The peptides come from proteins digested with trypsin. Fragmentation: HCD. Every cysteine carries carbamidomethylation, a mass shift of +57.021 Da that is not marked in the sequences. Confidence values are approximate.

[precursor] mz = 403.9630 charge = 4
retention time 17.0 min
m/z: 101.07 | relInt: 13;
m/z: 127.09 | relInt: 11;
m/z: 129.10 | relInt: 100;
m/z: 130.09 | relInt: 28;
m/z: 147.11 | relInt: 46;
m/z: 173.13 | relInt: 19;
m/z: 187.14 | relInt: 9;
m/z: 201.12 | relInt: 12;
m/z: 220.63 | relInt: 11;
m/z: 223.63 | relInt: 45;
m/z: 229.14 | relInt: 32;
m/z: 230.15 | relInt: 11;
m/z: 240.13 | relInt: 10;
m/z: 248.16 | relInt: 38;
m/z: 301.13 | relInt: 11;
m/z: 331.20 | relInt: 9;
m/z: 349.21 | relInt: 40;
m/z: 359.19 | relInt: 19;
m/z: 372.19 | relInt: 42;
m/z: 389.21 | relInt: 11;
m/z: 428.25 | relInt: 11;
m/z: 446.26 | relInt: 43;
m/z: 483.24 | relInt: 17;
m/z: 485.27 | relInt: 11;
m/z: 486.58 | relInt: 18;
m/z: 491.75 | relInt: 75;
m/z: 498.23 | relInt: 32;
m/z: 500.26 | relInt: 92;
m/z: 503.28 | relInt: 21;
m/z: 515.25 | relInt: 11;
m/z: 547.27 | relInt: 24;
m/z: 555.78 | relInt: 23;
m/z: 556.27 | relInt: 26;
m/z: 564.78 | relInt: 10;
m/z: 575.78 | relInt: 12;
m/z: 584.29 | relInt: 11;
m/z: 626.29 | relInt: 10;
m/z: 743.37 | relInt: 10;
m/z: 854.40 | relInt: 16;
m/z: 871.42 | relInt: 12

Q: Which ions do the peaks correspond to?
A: 147.11 is y1 | 248.16 is y2 | 349.21 is y3 | 446.26 is y4 | 223.63 is y4²⁺ | 503.28 is y5 | 564.78 is y10²⁺ | 372.19 is b3 | 485.27 is b4 | 491.75 is b8²⁺ | 555.78 is b9²⁺ | 584.29 is b10²⁺ | 129.10 is y1-H2O | 130.09 is y1-NH3 | 230.15 is y2-H2O | 331.20 is y3-H2O | 428.25 is y4-H2O | 556.27 is y10-NH3²⁺ | 240.13 is b2-NH3 | 483.24 is b8-NH3²⁺ | 547.27 is b9-NH3²⁺ | 575.78 is b10-NH3²⁺ | 498.23 is PRED internal | 626.29 is PREDQ internal | 101.07 is imm Q

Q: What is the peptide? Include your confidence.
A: KQDIPREDQGPTTK (confidence 99%)

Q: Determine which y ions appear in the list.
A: y1, y2, y3, y4, y5 and y10.

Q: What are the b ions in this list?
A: b3, b4, b8, b9 and b10.

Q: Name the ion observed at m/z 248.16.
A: m/z 248.16 = y2; the last 2 residues (TK), charge 1+.

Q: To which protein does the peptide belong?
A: Protein unc-13 homolog C (UNC13C, Q8NB66), residues 1574 to 1587.